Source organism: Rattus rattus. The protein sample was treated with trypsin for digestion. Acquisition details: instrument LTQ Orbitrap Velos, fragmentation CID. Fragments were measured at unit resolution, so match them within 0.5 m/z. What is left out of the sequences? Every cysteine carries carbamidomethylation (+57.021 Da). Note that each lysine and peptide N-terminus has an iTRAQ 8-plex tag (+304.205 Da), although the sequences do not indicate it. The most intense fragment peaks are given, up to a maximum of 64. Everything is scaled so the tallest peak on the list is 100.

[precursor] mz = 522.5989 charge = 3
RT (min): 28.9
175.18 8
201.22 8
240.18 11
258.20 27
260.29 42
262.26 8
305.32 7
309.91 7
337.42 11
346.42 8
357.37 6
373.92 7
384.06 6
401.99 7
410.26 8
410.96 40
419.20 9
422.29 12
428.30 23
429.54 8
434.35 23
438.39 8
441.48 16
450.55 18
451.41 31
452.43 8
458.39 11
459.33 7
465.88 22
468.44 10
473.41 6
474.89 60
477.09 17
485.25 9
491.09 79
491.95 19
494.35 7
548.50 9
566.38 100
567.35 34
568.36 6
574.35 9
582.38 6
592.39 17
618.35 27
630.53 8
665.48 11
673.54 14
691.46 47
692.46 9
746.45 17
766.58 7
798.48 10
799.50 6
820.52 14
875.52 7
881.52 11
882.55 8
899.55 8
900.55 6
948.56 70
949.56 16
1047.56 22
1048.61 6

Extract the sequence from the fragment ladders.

Precursor m/z 522.5989, charge 3+, neutral mass 1564.775 Da.

y ladder (C-terminus first), start = water + proton (19.018):
y1 175.18: +156.16 = R
y2 262.26: +87.08 = S
y3 422.29: +160.03 = C(+57.02)
y5 618.35: +196.06 = a gap consistent with P + V
y6 746.45: +128.10 = Q
y7 875.52: +129.07 = E
Spacing between the final y ion and MH+: 690.26 = unidentified residues

We read the b series from the N-terminus, starting from a proton (1.007):
b1 434.35: +433.34 = E with the terminal +304.21
b3 592.39: +158.04 = a gap consistent with A + S, or G + T
b4 691.46: +99.07 = V
b5 820.52: +129.06 = E
b6 948.56: +128.04 = Q
b7 1047.56: +99.00 = V

b 1047.56 plus y 422.29 differs from the neutral mass plus two protons by 96.94 = P

So far the sequence reads E[gap 158.04]VEQVPCSR, with masses in place of the unread parts.

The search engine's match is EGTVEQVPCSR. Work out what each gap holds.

158.04: GT, 158.069 by calculation
Total: 1564.782 Da calculated, 1564.775 Da from the precursor.

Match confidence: 99%
Fragment matches: 175.18 y1, 262.26 y2, 422.29 y3, 260.29 y4^2+, 618.35 y5, 309.91 y5^2+, 746.45 y6, 373.92 y6^2+, 875.52 y7, 438.39 y7^2+, 434.35 b1, 592.39 b3, 691.46 b4, 820.52 b5, 410.96 b5^2+, 948.56 b6, 474.89 b6^2+, 1047.56 b7, 473.41 b2-H2O, 574.35 b3-H2O, 401.99 b5-H2O^2+, 465.88 b6-H2O^2+, 692.46 b4 iso1, 949.56 b6 iso1, 1048.61 b7 iso1